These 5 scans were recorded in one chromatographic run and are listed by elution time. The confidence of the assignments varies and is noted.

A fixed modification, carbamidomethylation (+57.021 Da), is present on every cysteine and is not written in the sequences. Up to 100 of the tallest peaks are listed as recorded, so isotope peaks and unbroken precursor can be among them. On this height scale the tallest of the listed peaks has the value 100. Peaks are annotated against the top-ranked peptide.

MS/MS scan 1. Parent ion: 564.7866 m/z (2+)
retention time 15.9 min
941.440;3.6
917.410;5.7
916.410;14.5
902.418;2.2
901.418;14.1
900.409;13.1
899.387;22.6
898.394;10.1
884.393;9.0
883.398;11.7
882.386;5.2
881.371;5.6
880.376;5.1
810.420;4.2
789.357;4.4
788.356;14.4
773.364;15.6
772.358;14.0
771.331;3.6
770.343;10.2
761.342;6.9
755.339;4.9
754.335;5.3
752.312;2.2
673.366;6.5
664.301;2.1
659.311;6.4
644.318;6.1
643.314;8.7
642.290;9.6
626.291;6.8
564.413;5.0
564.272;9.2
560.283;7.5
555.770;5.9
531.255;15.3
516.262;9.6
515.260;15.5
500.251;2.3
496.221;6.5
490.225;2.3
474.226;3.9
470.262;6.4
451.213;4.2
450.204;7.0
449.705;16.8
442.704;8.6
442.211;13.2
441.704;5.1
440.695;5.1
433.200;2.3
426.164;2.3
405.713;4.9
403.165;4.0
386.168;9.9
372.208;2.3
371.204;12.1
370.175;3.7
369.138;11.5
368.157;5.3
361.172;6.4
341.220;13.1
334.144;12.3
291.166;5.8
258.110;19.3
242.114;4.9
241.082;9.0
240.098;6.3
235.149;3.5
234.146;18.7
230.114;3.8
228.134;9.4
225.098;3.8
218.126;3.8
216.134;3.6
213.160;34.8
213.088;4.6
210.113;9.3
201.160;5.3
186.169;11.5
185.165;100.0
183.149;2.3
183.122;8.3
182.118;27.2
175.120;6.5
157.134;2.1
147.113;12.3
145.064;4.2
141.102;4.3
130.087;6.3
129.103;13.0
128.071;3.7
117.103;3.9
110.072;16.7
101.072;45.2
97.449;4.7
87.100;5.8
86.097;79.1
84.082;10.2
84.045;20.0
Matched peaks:
84.045 → imm(E-18)
84.082 → imm(K-17)
86.097 → imm(L/I)
87.100 → imm(L/I) isotope
101.072 → imm(Q)
110.072 → imm(H)
129.103 → y1-18
130.087 → y1-17
147.113 → y1
185.165 → a2
186.169 → a2 isotope
213.160 → b2
216.134 → y2-18
228.134 → int(VQ)
230.114 → int(QE-28)
234.146 → y2
235.149 → y2 isotope
240.098 → int(QE-18)
258.110 → int(QE)
341.220 → b3
370.175 → y3-17
386.168 → y7-17^2+
449.705 → y8-18^2+
450.204 → y8-18^2+ isotope
470.262 → b4
474.226 → y4
531.255 → y5
642.290 → y6-17
659.311 → y6
770.343 → y7-18
771.331 → y7-17
788.356 → y7
789.357 → y7 isotope
898.394 → y8-18
899.387 → y8-17
916.410 → y8
917.410 → y8 isotope
Call: LVQEQGSH(ox)SK (70%); none of these (30%)

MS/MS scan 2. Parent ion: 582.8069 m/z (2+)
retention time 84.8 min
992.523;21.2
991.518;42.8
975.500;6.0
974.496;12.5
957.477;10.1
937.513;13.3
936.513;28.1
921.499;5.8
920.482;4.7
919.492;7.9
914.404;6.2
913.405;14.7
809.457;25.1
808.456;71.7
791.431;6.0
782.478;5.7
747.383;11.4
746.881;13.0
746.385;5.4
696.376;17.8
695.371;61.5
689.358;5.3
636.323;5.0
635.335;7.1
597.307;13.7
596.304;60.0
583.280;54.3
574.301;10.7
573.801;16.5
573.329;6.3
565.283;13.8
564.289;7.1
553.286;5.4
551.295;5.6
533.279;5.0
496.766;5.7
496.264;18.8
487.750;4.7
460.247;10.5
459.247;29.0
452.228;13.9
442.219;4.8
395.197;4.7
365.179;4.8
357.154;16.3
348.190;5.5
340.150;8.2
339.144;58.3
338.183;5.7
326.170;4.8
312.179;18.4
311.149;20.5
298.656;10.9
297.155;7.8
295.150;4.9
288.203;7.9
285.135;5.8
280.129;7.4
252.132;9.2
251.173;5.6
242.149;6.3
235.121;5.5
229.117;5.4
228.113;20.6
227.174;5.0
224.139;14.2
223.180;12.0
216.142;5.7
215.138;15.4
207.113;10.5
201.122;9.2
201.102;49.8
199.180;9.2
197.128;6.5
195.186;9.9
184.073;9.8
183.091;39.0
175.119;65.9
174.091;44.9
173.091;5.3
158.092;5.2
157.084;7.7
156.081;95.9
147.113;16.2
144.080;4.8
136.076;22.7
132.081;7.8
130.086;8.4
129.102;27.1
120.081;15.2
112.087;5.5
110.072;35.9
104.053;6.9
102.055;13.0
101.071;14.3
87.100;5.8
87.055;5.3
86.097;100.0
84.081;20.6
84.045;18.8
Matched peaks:
84.045 → imm(Q-17)
86.097 → imm(L/I)
87.100 → imm(L/I) isotope
101.071 → imm(Q)
110.072 → imm(H)
112.087 → imm(R-17)
120.081 → imm(F)
158.092 → y1-17
175.119 → y1
201.102 → a1
242.149 → int(QI)
285.135 → int(HF)
295.150 → y2-17
298.656 → y4^2+
312.179 → y2
339.144 → b2-18
340.150 → b2-18 isotope
348.190 → y5^2+
357.154 → b2
442.219 → y3-17
452.228 → b3-18
459.247 → y3
460.247 → y3 isotope
551.295 → b4-18
573.801 → precursor-18^2+
574.301 → precursor-18^2+ isotope
596.304 → y4
597.307 → y4 isotope
695.371 → y5
696.376 → y5 isotope
791.431 → y6-17
808.456 → y6
809.457 → y6 isotope
919.492 → y7-17
936.513 → y7
937.513 → y7 isotope
Call: (ac)-WQIVHFHR (90%)
Monoisotopic mass: 1163.5988 Da | Share of listed intensity explained: 50% | Protein match: Calcium/calmodulin-dependent protein kinase type II subunit alpha (Camk2a, P11798) | Residues whose order the peaks leave open: none

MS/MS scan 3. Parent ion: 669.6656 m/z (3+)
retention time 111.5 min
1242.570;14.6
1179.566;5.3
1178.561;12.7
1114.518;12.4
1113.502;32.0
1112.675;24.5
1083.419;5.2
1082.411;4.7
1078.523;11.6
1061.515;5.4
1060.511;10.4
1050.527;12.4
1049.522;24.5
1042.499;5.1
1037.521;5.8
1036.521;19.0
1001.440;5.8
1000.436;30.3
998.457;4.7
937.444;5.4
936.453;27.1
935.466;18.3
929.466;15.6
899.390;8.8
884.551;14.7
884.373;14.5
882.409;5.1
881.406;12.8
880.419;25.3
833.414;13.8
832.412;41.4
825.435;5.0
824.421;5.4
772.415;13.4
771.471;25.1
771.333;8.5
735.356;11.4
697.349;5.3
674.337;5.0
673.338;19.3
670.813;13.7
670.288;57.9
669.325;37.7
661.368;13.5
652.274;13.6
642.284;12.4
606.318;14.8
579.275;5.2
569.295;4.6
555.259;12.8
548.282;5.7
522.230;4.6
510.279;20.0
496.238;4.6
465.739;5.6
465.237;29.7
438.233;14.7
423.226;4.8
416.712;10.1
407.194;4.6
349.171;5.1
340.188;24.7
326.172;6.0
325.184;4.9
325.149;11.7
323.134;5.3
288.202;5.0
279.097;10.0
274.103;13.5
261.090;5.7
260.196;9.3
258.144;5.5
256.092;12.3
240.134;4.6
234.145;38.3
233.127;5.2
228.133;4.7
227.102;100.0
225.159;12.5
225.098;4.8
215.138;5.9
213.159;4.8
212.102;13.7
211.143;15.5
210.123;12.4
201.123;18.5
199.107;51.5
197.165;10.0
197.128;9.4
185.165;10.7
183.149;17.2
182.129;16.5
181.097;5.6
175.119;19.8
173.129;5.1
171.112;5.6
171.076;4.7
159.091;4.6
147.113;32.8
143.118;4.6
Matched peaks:
175.119 → y1
416.712 → y8^2+
465.237 → y9^2+
465.739 → y9^2+ isotope
555.259 → b4
579.275 → b10-18^2+
606.318 → y6
735.356 → y7
832.412 → y8
833.414 → y8 isotope
880.419 → b7
929.466 → y9
1050.527 → a9
1060.511 → b9-18
1061.515 → b9-18 isotope
1078.523 → b9
Call: (ac)-LFDHPEVPTPPESASVSR (30%); none of these (70%)

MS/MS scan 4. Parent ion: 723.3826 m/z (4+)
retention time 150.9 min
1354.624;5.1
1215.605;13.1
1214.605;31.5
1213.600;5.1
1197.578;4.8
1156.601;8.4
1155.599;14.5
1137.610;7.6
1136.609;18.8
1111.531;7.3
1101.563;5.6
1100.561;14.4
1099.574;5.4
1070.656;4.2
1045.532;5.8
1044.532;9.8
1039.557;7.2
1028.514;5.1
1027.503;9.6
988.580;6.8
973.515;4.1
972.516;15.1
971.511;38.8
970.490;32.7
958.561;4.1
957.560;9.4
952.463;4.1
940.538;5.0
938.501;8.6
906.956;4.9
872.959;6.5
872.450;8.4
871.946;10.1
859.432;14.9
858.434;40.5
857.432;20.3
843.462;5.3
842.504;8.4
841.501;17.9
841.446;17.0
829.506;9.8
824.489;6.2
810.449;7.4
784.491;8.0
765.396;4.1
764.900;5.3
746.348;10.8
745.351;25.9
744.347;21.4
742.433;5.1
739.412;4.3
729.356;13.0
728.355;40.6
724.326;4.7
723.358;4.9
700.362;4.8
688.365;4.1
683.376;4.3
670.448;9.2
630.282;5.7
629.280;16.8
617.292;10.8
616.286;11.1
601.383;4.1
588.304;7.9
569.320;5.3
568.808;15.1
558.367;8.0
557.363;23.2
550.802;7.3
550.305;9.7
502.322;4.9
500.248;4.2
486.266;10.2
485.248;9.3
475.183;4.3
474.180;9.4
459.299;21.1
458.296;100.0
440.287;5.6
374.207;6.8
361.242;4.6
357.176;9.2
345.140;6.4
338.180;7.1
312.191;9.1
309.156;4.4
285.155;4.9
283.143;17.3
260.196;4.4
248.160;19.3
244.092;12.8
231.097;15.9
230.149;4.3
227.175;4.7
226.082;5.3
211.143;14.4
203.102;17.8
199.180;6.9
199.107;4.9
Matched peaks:
230.149 → y2-18
248.160 → y2
285.155 → int(GNL)
312.191 → int(PLT)
361.242 → y3
374.207 → int(PIY)
440.287 → y4-18
458.296 → y4
459.299 → y4 isotope
500.248 → b4
557.363 → y5
558.367 → y5 isotope
588.304 → int(PIYVD)
670.448 → y6
683.376 → b12^2+
700.362 → a6
728.355 → b6
729.356 → b6 isotope
764.900 → b13^2+
765.396 → b13^2+ isotope
784.491 → y7
824.489 → y8-17
841.446 → b7
871.946 → b15^2+
872.450 → b15^2+ isotope
872.959 → b15^2+ 2nd isotope
952.463 → b8-18
970.490 → b8
988.580 → y9
1027.503 → b9
1028.514 → b9 isotope
1155.599 → b10
1156.601 → b10 isotope
Call: (ac)-SRDVEVLEGKPIYVDCFGNLVPLTK (75%); none of these (25%)

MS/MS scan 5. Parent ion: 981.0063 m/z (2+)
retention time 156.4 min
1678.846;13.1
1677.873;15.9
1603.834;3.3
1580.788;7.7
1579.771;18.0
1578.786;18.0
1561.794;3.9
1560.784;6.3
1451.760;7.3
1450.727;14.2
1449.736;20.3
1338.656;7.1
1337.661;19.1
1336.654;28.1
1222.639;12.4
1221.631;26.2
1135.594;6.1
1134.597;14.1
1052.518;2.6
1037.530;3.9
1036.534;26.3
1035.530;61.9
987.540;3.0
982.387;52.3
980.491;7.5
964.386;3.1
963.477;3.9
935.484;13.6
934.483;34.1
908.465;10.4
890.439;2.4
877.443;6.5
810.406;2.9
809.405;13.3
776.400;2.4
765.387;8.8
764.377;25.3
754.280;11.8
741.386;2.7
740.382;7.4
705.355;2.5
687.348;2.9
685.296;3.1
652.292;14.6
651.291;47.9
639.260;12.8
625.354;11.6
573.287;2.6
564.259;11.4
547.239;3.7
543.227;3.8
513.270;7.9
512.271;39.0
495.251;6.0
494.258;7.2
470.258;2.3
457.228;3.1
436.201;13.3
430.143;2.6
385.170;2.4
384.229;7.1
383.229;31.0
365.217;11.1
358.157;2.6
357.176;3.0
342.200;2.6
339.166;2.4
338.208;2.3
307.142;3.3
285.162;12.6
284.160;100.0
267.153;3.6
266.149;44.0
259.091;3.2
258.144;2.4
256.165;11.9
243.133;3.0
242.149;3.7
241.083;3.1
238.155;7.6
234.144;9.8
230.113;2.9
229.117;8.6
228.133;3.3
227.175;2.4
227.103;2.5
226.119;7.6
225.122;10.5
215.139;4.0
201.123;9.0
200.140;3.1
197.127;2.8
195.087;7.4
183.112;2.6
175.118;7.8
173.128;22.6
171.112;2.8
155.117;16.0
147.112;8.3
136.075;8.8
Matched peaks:
147.112 → y1
171.112 → int(GL)
173.128 → int(VT-28)
183.112 → int(VT-18)
200.140 → int(QV-28)
201.123 → int(VT)
215.139 → int(EL-28)
225.122 → int(EL-18)
227.175 → int(LL)
228.133 → int(QV)
229.117 → int(VE)
234.144 → y2
243.133 → int(EL)
256.165 → a2
258.144 → int(VTG)
266.149 → b2-18
267.153 → b2-18 isotope
284.160 → b2
285.162 → b2 isotope
339.166 → int(QVE-18)
342.200 → int(VEL)
357.176 → int(QVE)
358.157 → int(ELD)
365.217 → b3-18
383.229 → b3
384.229 → b3 isotope
436.201 → y4
457.228 → int(VELD)
470.258 → int(QVEL)
494.258 → b4-18
512.271 → b4
513.270 → b4 isotope
547.239 → y5-17
564.259 → y5
625.354 → b5
651.291 → y6
652.292 → y6 isotope
740.382 → b6
741.386 → b6 isotope
764.377 → y7
765.387 → y7 isotope
809.405 → b7-18
810.406 → b7-18 isotope
908.465 → b8-18
934.483 → y9
935.484 → y9 isotope
1035.530 → y10
1036.534 → y10 isotope
1037.530 → y10 2nd isotope
1134.597 → y11
1135.594 → y11 isotope
1221.631 → y12
1222.639 → y12 isotope
1336.654 → y13
1337.661 → y13 isotope
1338.656 → y13 2nd isotope
1449.736 → y14
1560.784 → y15-18
1561.794 → y15-18 isotope
1578.786 → y15
Call: (ac)-LQVELDSVTGLLSQSDSK (80%); none of these (20%)

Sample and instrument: Biological source: Mus musculus. Sample details: material: whole brain lysate immunoprecipitate; treatment: anti-Gαo IP, GTPγS; dose: 100 µM nucleotide; extract: gel plug in-gel tryptic digest. Digested with trypsin. Mass spectrometer: Q Exactive Plus.